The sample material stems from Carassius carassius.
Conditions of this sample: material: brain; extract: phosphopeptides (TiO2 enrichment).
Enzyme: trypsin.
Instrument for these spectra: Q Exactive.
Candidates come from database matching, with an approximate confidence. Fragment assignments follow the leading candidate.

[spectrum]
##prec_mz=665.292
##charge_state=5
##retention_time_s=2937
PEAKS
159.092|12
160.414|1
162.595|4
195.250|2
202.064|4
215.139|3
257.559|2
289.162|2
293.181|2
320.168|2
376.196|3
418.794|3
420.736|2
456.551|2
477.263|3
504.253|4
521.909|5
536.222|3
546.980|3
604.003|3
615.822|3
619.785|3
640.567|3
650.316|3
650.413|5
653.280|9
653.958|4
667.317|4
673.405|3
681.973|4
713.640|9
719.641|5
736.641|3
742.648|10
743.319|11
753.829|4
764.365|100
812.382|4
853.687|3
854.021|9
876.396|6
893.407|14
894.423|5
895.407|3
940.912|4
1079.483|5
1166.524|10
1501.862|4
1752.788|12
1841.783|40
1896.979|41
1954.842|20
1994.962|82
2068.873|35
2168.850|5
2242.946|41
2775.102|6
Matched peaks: 289.162: y3+ +GGR; 376.196: y4+ +S; 504.253: y5+ +Q; 667.317: y6+ +Y; 764.365: y7+ +P; 893.407: y8+ +E; 1079.483: y9+ +W; 1166.524: y10+ +S; 320.168: b6++; 521.909: b15+++; 1841.783: b17+ +YD; 719.641: b20+++ +NNS; 853.687: b23+++ +SWE; 876.396: y8-NH3+; 159.092: imm(W); 854.021: b23+++ 13C
Leading candidate: RGRPGDRYESMSGGGYDNNSSWEPYQSGGR
Estimated probability: 90%
Matched intensity: 38% | Bonds covered: 11 of 29 | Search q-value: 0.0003